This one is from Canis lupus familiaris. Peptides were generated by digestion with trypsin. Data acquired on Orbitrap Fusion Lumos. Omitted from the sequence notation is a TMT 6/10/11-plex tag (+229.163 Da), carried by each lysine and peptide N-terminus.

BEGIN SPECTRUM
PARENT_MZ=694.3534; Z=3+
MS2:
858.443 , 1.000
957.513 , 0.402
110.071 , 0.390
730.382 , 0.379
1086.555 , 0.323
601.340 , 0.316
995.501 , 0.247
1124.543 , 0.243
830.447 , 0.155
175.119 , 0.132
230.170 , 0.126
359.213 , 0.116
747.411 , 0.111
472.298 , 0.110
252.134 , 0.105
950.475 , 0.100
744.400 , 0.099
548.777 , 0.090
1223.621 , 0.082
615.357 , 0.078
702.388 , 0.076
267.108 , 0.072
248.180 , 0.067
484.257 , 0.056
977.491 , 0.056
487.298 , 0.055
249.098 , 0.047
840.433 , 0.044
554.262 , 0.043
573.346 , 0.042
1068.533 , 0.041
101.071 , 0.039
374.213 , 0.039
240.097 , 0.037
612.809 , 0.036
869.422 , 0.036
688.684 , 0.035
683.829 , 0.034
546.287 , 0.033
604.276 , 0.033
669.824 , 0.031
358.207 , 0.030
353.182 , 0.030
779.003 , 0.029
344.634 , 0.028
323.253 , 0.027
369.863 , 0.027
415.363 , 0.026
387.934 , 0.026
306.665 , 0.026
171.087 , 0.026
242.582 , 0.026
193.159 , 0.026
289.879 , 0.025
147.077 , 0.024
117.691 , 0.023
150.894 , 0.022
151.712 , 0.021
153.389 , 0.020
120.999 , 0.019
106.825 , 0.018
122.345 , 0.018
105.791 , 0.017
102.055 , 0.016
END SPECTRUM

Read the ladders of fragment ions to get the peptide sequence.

Converting the precursor at m/z 694.3534 (3+) to neutral mass gives 2080.038 Da.

The y series is read from the C-terminus and starts from water plus a proton (19.018):
y1 175.119: +156.101 = R
y3 374.213: +199.094 = perhaps A + Q (order unknown)
y4 487.298: +113.085 = L/I
y5 615.357: +128.059 = Q
y6 744.400: +129.043 = E
y8 957.513: +213.113 = perhaps G + R, or N + V (order unknown)
y9 1086.555: +129.042 = E
Last y ion to MH+: 994.49 = unidentified residues

The b series is read from the N-terminus and starts from a proton (1.007):
b1 359.213: +358.206 = E with the terminal +229.16
b2 472.298: +113.085 = L/I
b3 601.340: +129.042 = E
b4 730.382: +129.042 = E
b5 858.443: +128.061 = Q
b6 995.501: +137.058 = H
b7 1124.543: +129.042 = E
b8 1223.621: +99.078 = V

From b 1223.621, y 744.400 and the neutral mass: 114.03 = N

These singly charged ions give only part of the sequence: ELEEQHEVNEQL[199.094]R. L is written for L/I.

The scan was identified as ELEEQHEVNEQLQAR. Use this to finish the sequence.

QA weighs 199.096, for the gap of 199.094.
The whole peptide comes to 2080.039 Da, against 2080.038 measured.

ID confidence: 0.99
Fragment matches: 101.071 [Q immonium], 102.055 [E immonium], 110.071 [H immonium], 175.119 [y(1)], 230.170 [whole tag], 249.098 [internal-HE-H2O], 267.108 [internal-HE], 359.213 [b(1)], 374.213 [y(3)], 472.298 [b(2)], 487.298 [y(4)], 554.262 [b(7)-NH3 2+], 573.346 [a(3)], 601.340 [b(3)], 615.357 [y(5)], 688.684 [prec-NH3 3+], 702.388 [a(4)], 730.382 [b(4)], 744.400 [y(6)], 830.447 [a(5)], 840.433 [b(5)-H2O], 858.443 [b(5)], 957.513 [y(8)], 977.491 [b(6)-H2O], 995.501 [b(6)], 1086.555 [y(9)], 1124.543 [b(7)], 1223.621 [b(8)]